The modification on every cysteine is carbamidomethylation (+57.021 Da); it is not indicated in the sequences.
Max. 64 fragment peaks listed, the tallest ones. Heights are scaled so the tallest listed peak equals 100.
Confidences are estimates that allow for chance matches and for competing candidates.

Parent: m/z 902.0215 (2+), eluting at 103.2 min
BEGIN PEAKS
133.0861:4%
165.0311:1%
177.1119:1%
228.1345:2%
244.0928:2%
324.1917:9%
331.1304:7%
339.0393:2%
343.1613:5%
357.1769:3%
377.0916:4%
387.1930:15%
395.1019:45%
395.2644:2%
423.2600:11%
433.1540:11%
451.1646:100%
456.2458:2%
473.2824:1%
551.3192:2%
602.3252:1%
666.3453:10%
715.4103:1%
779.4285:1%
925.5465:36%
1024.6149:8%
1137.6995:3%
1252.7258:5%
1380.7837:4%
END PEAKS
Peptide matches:
* IN[Ammonia-loss]LVQDLVPILEQVAR (confidence 0.50)
* none of these (confidence 0.50)
Measured neutral mass: 1802.028 Da
Peaks accounted for:
  925.5465 y8
  423.2600 b4
  666.3453 b6
  324.1917 b3
  1024.6149 y9
  343.1613 int VQD
  1252.7258 y11
  1380.7837 y12
  1137.6995 y10
  357.1769 int QDL
  395.2644 a4
  551.3192 b5
  456.2458 int LVQD
  779.4285 b7
  715.4103 y6
  473.2824 y4
  602.3252 y5

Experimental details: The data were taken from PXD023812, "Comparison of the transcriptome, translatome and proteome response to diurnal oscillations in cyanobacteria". The sample analysed here came from Synechocystis sp. PCC 6803 substr. GT-I. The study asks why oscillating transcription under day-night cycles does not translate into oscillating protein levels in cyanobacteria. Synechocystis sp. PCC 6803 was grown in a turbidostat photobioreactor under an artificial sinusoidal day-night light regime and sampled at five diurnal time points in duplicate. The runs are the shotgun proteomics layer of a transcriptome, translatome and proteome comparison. Digested with trypsin. Measured on Q Exactive HF (HCD).